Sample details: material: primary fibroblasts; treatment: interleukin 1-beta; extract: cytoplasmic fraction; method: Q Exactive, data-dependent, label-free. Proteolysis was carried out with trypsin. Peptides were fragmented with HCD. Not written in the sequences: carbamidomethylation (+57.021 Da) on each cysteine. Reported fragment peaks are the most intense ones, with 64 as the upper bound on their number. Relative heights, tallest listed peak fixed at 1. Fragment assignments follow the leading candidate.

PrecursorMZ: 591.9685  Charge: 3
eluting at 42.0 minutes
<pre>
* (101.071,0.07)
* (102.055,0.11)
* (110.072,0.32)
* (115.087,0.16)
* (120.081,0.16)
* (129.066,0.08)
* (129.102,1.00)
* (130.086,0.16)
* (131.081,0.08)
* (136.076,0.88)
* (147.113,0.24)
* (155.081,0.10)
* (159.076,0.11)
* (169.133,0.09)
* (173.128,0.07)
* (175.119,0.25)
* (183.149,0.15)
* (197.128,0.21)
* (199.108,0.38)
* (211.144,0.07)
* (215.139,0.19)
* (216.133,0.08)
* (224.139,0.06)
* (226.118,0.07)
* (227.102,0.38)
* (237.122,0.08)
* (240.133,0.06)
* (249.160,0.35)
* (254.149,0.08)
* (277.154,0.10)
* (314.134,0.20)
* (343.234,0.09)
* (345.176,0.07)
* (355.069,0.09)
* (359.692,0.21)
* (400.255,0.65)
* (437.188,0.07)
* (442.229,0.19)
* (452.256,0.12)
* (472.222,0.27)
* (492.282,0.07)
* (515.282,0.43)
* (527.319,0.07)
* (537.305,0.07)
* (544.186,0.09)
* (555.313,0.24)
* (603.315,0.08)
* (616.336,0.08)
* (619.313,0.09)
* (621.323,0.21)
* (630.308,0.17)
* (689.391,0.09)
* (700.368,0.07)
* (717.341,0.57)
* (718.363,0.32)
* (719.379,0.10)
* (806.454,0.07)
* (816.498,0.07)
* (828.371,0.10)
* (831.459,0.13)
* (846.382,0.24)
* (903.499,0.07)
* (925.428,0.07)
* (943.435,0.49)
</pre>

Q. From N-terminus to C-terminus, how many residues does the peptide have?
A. Peptide length = 16 residues.

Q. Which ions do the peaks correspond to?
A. y(1)+ = 147.113, y(3)+ = 343.234, y(4)+ = 400.255, y(5)+ = 515.282, y(6)+ = 630.308, y(7)+ = 717.341, y(8)+ = 846.382, y(9)+ = 943.435, y(9)++ = 472.222, b(2)+ = 277.154, b(4)+ = 492.282, b(5)+ = 621.323, b(6)++ = 359.692, b(7)+ = 831.459, y(1)-H2O+ = 129.102, y(1)-NH3+ = 130.086, y(8)-H2O+ = 828.371, y(9)-H2O+ = 925.428, b(5)-H2O+ = 603.315, b(6)-H2O+ = 700.368, a(2)+ = 249.160, internal-GP = 155.081, internal-PV-CO = 169.133, internal-PI-CO = 183.149, internal-PV = 197.128, internal-EP-CO = 199.108, internal-PI = 211.144, internal-KS = 216.133, internal-EP = 227.102, internal-GPV = 254.149, internal-SEP = 314.134, internal-KSE = 345.176, internal-KSEP = 442.229, internal-PESN[+0.9840]D = 544.186, imm(E) = 102.055, imm(Y) = 136.076

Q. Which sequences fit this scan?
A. YLKSEPIPESN[+0.9840]DGPVK 99%

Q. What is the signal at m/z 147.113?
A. The peak at m/z 147.113 is assigned to y(1)+, which represents the last residue (K), charge 1+.

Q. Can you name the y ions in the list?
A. y1, y3, y4, y5, y6, y7, y8 and y9.

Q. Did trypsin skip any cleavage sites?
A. Missed cleavage count: 1; located after K3.

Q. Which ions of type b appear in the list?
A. b2, b4, b5, b6 and b7.